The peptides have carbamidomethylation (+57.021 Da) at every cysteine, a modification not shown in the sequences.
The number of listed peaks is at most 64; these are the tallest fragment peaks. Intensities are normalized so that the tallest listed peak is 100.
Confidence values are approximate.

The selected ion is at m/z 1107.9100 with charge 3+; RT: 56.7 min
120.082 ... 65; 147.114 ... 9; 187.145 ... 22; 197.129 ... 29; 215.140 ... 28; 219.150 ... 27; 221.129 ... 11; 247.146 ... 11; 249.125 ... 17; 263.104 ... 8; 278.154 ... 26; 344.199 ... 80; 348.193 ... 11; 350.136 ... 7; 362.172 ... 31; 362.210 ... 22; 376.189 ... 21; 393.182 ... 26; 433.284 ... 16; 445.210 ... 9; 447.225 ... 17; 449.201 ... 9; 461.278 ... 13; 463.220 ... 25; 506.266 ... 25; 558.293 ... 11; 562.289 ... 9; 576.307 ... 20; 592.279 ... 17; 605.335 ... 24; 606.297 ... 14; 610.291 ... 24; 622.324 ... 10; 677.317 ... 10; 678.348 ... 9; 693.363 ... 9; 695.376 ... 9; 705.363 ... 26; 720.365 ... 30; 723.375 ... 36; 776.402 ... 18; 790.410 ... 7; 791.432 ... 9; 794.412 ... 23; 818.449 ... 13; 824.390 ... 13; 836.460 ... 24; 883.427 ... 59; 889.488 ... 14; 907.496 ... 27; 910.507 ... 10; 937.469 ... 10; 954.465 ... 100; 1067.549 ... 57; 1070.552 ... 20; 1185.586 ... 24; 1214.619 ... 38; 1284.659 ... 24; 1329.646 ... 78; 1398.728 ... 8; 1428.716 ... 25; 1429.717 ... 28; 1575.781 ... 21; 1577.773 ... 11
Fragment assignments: y(1) at 147.114; y(2) at 278.154; y(3) at 393.182; y(4) at 506.266; y(5) at 605.335; y(6) at 720.365; y(7) at 883.427; y(8) at 954.465; y(9) at 1067.549; y(10) at 1214.619; y(11) at 1329.646; y(12) at 1428.716; y(13) at 1575.781; b(4) at 447.225; b(5)-NH3 at 558.293; a(2) at 249.125; a(3) at 362.210; internal-IT-CO at 187.145; internal-IT-H2O at 197.129; internal-IT at 215.140; internal-FV-CO at 219.150; internal-FV at 247.146; internal-DF at 263.104; internal-TFV at 348.193; internal-AYD at 350.136; internal-FVD at 362.172; internal-DFL at 376.189; internal-AYDV at 449.201; internal-ITFV at 461.278; internal-TFVD at 463.220; imm. F at 120.082; y(12) 13C at 1429.717
What it could be:
1. EFLGKRPWFAGDKITFVDFLAYDVLDMK (99%)
Modifications: none; Molecular formula: C159H233N35O41S; Intensity explained: 62%; Source protein: Glutathione S-transferase Mu 5 (GSTM5, P46439); Protein positions: 140-167; Species: Homo sapiens; Stretches of unproven order: E1-G4, K5-T15

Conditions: The origin of the sample is Homo sapiens. Ions fragmented via HCD.